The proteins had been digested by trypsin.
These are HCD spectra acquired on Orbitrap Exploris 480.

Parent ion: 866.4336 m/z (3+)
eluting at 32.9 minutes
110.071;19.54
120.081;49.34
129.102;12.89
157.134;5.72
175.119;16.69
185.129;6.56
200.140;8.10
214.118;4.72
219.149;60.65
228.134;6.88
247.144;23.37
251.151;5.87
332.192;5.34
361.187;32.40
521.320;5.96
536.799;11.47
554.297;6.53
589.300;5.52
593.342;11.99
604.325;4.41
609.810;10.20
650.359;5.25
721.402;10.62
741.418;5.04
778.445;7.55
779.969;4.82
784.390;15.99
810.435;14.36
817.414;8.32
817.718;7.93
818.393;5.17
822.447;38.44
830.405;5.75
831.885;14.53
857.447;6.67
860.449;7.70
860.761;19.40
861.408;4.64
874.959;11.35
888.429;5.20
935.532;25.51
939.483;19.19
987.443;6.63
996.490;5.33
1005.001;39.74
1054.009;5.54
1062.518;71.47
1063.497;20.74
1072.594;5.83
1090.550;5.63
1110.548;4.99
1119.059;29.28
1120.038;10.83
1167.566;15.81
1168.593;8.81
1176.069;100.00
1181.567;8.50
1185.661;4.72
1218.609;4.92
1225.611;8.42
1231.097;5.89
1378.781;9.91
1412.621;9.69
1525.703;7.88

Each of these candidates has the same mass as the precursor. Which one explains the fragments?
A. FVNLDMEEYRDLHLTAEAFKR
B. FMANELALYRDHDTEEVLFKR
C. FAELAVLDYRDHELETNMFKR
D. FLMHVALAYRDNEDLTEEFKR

Pick A, FVNLDMEEYRDLHLTAEAFKR.

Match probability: 99%
Peak annotations: 110.071 = immonium H, 120.081 = immonium F, 175.119 = y1, 200.140 = int NL-CO, 214.118 = int VN, 219.149 = a2, 228.134 = int NL, 247.144 = b2, 251.151 = int LH, 361.187 = b3, 521.320 = y4, 536.799 = y9^2, 589.300 = b5, 593.342 = y10^2, 650.359 = y5, 721.402 = y6, 784.390 = y19^3, 810.435 = y13^2, 817.414 = y20^3, 822.447 = y7, 831.885 = b13^2, 860.761 = precursor-NH3^3, 874.959 = y14^2, 888.429 = b14^2, 935.532 = y8, 939.483 = y15^2, 996.490 = y16-NH3^2, 1005.001 = y16^2, 1054.009 = y17-NH3^2, 1062.518 = y17^2, 1072.594 = y9, 1110.548 = y18-NH3^2, 1119.059 = y18^2, 1167.566 = y19-NH3^2, 1176.069 = y19^2, 1185.661 = y10, 1225.611 = y20^2, 1412.621 = b11, 1525.703 = b12